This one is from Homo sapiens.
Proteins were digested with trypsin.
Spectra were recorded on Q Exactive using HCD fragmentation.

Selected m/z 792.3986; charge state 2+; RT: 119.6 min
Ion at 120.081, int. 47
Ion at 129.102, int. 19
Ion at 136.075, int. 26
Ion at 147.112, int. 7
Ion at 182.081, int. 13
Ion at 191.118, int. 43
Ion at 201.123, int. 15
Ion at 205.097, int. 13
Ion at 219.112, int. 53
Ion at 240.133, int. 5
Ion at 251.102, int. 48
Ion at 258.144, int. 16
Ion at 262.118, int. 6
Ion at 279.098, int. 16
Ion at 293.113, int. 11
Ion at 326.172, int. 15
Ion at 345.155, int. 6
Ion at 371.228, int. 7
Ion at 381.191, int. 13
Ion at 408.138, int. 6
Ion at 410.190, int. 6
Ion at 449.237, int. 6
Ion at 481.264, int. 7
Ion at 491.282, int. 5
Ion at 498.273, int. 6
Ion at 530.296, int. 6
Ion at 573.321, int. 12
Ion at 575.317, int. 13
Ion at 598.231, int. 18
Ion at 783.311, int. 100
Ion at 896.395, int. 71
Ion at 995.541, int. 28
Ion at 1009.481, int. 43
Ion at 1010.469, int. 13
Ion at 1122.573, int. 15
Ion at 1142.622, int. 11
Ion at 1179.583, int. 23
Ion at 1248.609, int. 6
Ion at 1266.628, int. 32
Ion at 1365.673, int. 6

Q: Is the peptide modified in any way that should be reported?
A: Yes. To be listed: methylthio (MMTS) blocking on C11.

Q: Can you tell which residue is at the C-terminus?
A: Lysine (K).

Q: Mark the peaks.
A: 147.112 (y1 +K), 449.237 (y4 +SSQ), 598.231 (y5 +C(mmts)), 783.311 (y7 +GQ), 896.395 (y8 +I), 1009.481 (y9 +L), 1179.583 (y11 +GL), 1365.673 (y13 +VS), 219.112 (b2 +AF), 575.317 (b6), 129.102 (y1-H2O), 258.144 (y2-NH3), 1248.609 (y12-H2O), 191.118 (a2), 371.228 (internal SGLL), 120.081 (immonium F)

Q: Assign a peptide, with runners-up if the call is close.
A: AFVSGLLIGQC(mmts)SSQK - 0.99

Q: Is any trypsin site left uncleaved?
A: Zero.